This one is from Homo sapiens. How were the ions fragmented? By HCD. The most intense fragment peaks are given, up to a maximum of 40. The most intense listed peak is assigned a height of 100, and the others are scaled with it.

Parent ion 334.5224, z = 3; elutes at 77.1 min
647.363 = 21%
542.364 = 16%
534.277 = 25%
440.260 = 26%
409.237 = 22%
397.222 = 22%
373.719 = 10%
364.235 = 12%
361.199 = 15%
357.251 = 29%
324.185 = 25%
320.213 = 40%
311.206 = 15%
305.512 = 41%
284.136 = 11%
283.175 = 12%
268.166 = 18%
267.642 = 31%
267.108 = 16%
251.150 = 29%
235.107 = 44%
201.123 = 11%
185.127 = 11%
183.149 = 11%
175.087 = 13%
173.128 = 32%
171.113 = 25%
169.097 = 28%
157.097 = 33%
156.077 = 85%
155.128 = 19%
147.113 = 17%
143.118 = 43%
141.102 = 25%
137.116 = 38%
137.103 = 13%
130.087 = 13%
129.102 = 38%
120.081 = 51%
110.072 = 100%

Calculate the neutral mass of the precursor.
1000.545 Da [(m/z − 1.00728) × 3].

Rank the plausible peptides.
SPAVLHLQH [confident]

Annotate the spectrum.
110.072 (immonium H), 156.077 (y1), 157.097 (a2), 267.108 (y2-NH3), 267.642 (y4^2), 268.166 (internal-PAV), 284.136 (y2), 305.512 (y8^3), 324.185 (y5^2), 364.235 (internal-LHL), 373.719 (y6^2), 397.222 (y3), 409.237 (y7^2), 534.277 (y4), 647.363 (y5)